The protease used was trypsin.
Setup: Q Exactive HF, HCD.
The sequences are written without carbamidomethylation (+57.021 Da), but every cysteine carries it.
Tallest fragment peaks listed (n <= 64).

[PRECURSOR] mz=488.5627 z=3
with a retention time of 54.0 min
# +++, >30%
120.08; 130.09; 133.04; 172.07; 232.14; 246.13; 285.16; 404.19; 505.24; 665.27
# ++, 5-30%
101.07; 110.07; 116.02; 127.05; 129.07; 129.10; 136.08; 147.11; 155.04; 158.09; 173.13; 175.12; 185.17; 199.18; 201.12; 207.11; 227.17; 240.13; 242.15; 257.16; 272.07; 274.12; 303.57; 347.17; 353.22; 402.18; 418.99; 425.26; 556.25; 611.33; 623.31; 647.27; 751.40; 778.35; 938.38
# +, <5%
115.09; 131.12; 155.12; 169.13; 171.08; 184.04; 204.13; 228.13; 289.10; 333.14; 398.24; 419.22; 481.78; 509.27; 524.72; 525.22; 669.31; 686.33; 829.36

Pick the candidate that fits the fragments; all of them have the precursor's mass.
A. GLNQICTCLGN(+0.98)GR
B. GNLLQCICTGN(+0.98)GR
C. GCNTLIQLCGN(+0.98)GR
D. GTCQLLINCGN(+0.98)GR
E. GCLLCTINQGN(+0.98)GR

Candidate B, GNLLQCICTGN(+0.98)GR. Count of matched b and y ions: 8 for A, 13 for B, 4 for C, 5 for D and 4 for E.

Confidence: confident
Explained peaks:
y1 175.12
y2 232.14
y3 347.17
y4 404.19
y5 505.24
y6 665.27
y6 2+ 333.14
y7 778.35
y8 938.38
b2 172.07
b3 285.16
b4 398.24
b6 686.33
y1-NH3 158.09
y6-H2O 647.27
y9-H2O 2+ 524.72
y9-NH3 2+ 525.22
b2-NH3 155.04
b5-NH3 509.27
b6-NH3 669.31
a3 257.16
int. LL-CO 199.18
int. LL 227.17
int. NL 228.13
int. LQ 242.15
int. CI-CO 246.13
int. CI 274.12
int. QC 289.10
int. LQC 402.18
imm. Q 101.07
imm. C(cam) 133.04